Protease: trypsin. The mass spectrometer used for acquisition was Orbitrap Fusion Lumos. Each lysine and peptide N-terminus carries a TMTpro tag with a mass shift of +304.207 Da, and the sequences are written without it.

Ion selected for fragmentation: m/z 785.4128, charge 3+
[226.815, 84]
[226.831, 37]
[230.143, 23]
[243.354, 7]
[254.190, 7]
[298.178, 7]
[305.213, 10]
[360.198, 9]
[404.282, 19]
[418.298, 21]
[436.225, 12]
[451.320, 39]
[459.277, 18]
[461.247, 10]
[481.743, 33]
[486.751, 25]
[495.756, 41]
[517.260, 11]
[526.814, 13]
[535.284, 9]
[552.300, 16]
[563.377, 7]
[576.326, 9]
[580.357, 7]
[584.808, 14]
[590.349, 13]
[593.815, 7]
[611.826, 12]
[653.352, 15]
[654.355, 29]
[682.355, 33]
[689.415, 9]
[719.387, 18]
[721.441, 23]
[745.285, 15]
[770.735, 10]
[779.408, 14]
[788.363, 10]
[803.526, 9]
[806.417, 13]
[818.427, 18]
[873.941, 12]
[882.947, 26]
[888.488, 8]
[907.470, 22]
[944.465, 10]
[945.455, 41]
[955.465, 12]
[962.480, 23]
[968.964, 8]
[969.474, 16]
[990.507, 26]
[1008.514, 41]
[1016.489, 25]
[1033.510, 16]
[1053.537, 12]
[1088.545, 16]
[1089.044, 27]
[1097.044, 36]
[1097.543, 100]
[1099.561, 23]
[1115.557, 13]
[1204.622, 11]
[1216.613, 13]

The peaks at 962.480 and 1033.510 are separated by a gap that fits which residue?
Peak-to-peak difference 71.030; matches alanine (A), residue mass 71.037.

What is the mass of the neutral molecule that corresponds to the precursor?
Taking the proton mass 1.00728 off the m/z and then multiplying by 3 gives 2353.217 Da.

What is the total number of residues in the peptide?
The peptide is 19 residues long.

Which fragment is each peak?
{"945.455": "y8-NH3", "1008.514": "b7", "481.743": "y8²⁺", "882.947": "y16²⁺", "990.507": "b7-H2O", "1016.489": "y9-NH3", "230.143": "y3²⁺", "962.480": "y8", "907.470": "b6", "418.298": "b1", "719.387": "b4", "459.277": "y3", "818.427": "y15²⁺", "969.474": "y18²⁺ iso1", "1033.510": "y9", "779.408": "p-H2O³⁺", "1216.613": "y11-NH3", "590.349": "b3", "1115.557": "y10-NH3", "806.417": "b5", "873.941": "y16-H2O²⁺", "517.260": "y9²⁺", "1204.622": "b9-H2O", "305.213": "whole tag", "944.465": "y8-H2O", "968.964": "y18²⁺"}

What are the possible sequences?
IGDESTTITVAPFGSDQRR, probability 0.99